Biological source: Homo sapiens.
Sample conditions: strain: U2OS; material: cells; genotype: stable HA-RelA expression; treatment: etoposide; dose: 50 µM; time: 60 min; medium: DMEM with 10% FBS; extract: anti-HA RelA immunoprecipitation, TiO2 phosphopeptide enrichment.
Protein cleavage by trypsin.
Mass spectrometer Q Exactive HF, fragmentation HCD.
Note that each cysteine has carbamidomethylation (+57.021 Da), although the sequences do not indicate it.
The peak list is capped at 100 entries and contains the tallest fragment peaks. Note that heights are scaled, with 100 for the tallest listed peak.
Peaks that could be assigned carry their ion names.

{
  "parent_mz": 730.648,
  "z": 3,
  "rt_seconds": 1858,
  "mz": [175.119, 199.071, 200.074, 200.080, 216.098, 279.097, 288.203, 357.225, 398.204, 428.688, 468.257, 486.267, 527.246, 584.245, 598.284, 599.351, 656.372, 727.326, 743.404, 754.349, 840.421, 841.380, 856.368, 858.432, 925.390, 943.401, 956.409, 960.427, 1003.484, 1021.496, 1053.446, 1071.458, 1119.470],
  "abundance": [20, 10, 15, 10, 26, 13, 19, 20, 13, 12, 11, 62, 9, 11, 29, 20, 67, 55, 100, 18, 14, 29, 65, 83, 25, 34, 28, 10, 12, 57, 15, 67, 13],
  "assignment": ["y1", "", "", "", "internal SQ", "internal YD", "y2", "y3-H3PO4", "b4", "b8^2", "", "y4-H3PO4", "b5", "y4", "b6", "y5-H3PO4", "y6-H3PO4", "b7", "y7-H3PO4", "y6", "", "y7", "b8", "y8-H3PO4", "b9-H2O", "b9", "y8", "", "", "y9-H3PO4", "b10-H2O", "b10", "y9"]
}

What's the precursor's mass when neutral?
Subtract 1.00728 from the m/z and multiply the result by 3: 2188.922 Da.

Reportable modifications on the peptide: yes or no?
Yes, it bears phosphorylation on S17.

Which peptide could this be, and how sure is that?
1. KGPDEAEESQYDSGIES(+79.97)LR - 99%